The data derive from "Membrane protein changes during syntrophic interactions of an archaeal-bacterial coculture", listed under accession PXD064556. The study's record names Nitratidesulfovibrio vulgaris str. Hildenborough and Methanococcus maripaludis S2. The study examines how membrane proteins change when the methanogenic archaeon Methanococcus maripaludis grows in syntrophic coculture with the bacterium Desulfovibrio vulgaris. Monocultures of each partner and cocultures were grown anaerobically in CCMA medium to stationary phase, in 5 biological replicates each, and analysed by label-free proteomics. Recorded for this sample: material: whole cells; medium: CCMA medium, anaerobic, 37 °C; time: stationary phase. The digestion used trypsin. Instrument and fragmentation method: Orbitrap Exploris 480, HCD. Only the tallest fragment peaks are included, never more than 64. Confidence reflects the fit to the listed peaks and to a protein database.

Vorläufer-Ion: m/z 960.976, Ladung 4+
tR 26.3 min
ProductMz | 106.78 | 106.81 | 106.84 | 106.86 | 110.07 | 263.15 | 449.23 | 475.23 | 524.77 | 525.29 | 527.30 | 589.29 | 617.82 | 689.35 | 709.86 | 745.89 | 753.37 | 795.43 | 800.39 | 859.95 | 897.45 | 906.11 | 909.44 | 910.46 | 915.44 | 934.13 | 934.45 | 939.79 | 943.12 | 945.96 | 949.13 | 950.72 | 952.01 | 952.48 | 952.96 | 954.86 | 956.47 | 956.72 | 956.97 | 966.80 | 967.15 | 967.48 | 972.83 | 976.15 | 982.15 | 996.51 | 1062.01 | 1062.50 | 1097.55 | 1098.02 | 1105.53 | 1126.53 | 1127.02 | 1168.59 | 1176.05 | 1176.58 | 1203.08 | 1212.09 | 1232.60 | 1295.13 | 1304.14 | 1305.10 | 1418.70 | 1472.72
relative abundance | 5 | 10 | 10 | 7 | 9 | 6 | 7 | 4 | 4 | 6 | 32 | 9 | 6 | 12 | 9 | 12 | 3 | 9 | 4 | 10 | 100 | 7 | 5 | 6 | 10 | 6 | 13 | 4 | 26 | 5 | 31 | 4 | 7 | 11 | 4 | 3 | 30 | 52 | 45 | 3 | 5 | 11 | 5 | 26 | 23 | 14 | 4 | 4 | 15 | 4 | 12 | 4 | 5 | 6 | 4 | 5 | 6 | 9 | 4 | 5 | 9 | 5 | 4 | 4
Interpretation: RRPDETGHVETVLVETMGGEAASPSHTVPGTDAPSPR
Probability correct: 99%
Modifications: none | Formula: C160H258N50O58S | Calculated mass: 3839.8497 Da | Backbone bonds with an ion: 17 of 36 | Neutral mass: 3839.875 Da
Explained peaks: y5 527.30 | y8 800.39 | y9 897.45 | y9++ 449.23 | y10 996.51 | y12++ 617.82 | y14 1418.70 | y14++ 709.86 | y15++ 753.37 | y20++ 945.96 | y24++ 1176.05 | y25++ 1232.60 | b4 525.29 | b4++ 263.15 | b8++ 475.23 | b9++ 524.77 | b10++ 589.29 | b12++ 689.35 | b13++ 745.89 | b14++ 795.43 | b15++ 859.95 | b23++ 1212.09 | b25++ 1304.14 | b26+++ 915.44 | b27+++ 949.13 | b28++ 1472.72 | b28+++ 982.15 | b32+++ 1105.53 | b17-NH3++ 967.48 | b23-H2O++ 1203.08 | b25-H2O++ 1295.13 | precursor-H2O++++ 956.47 | precursor-NH3++++ 956.72 | imm. H 110.07 | precursor-NH3++++ isotope 956.97